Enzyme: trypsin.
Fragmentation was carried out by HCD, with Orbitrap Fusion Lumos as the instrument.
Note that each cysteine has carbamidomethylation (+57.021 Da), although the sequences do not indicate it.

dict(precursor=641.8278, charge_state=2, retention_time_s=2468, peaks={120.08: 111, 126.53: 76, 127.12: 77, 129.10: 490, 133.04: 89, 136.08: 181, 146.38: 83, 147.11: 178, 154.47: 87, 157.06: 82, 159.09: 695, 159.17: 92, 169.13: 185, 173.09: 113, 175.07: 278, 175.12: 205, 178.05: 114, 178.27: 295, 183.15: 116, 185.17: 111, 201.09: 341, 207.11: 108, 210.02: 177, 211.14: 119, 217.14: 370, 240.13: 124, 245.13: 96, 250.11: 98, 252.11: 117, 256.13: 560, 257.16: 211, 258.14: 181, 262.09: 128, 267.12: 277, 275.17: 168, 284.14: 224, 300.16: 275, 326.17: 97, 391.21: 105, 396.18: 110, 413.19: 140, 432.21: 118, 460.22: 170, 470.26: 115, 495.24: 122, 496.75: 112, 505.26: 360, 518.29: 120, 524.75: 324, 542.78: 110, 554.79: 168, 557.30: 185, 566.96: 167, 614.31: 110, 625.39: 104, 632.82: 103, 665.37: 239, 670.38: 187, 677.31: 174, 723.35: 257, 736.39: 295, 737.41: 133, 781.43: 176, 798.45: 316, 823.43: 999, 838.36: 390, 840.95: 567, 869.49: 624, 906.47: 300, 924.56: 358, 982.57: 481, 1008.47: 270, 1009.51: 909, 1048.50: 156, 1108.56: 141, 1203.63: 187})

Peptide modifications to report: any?
No modifications to list.

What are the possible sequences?
- SSVWSAFKDQK, probability 90%

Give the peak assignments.
| m/z | ion |
|---|---|
| 147.11 | y1 |
| 275.17 | y2 |
| 518.29 | y4 |
| 665.37 | y5 |
| 736.39 | y6 |
| 823.43 | y7 |
| 1009.51 | y8 |
| 505.26 | y8^2+ |
| 1108.56 | y9 |
| 554.79 | y9^2+ |
| 175.07 | b2 |
| 460.22 | b4 |
| 1008.47 | b9 |
| 129.10 | y1-H2O |
| 257.16 | y2-H2O |
| 258.14 | y2-NH3 |
| 496.75 | y8-NH3^2+ |
| 157.06 | b2-H2O |
| 256.13 | b3-H2O |
| 632.82 | parent-H2O^2+ |
| 120.08 | F immonium |
| 159.09 | W immonium |
Probable second peptide in the scan: EAVIAQISSHVK/2 at m/z 641.36, with b2 201.09, b3 300.16, y5 557.30, y7 798.45, y8 869.49, y9 982.57